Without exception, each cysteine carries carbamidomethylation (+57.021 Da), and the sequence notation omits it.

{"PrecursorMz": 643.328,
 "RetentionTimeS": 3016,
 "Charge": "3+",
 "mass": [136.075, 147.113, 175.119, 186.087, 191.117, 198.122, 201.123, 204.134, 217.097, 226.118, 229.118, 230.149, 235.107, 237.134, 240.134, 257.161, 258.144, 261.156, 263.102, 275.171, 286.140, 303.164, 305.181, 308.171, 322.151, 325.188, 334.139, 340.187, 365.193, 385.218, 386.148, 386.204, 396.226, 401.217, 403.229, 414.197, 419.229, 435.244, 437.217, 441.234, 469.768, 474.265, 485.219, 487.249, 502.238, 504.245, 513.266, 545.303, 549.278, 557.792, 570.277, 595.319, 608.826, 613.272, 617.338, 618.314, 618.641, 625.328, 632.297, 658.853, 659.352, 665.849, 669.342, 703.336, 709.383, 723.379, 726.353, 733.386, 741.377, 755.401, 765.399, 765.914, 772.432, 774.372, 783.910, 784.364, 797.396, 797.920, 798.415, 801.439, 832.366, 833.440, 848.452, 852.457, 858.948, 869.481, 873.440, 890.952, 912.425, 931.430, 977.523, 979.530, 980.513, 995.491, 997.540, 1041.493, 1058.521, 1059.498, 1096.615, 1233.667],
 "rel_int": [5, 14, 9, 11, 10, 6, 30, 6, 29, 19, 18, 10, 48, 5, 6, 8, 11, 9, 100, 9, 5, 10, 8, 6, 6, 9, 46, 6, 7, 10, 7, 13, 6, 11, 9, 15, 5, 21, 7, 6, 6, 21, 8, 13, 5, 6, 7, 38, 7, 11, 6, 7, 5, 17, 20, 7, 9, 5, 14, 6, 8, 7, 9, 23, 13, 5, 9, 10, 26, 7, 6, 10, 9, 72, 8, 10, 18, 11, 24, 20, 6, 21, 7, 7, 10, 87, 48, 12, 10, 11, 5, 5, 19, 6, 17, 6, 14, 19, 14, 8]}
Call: FDALTM(ox)HVQPQVAAQQK (0.99)
Modified residues: oxidation on M6 | Share of listed intensity explained: 54% | Cleavages seen: 14 of 16 | Protein match: Villin-1 (Vil1, Q62468) | Position in protein: 375-391 | Organism: Mus musculus | Observed mass: 1926.962 Da
Ion assignments:
  147.113 y1
  198.122 internal-QP-CO
  226.118 internal-QP
  235.107 a2
  237.134 internal-HV
  257.161 y2-H2O
  258.144 y2-NH3
  263.102 b2
  275.171 y2
  325.188 internal-VQP
  334.139 b3
  365.193 internal-HVQ
  385.218 y3-H2O
  386.148 internal-TM(ox)H
  386.204 y3-NH3
  396.226 internal-PQVA
  403.229 y3
  435.244 y8^2+
  474.265 y4
  485.219 internal-TM(ox)HV
  545.303 y5
  595.319 internal-PQVAAQ
  608.826 y11-NH3^2+
  617.338 y11^2+
  709.383 y13-CH4SO^2+
  741.377 y13^2+
  755.401 y7-NH3
  772.432 y7
  797.920 y14^2+
  801.439 y15-CH4SO^2+
  832.366 b7
  833.440 y15^2+
  852.457 y8-NH3
  858.948 y16-CH4SO^2+
  869.481 y8
  890.952 y16^2+
  931.430 b8
  980.513 y9-NH3
  995.491 b9-CH4SO
  997.540 y9
  1059.498 b9
  1096.615 y10
  1233.667 y11

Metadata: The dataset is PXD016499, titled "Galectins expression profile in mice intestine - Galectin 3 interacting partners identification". Organism of origin: Mus musculus. The sample: strain: C57BL/6; material: jejunum enterocytes. enzyme=trypsin. How were the ions fragmented? By HCD.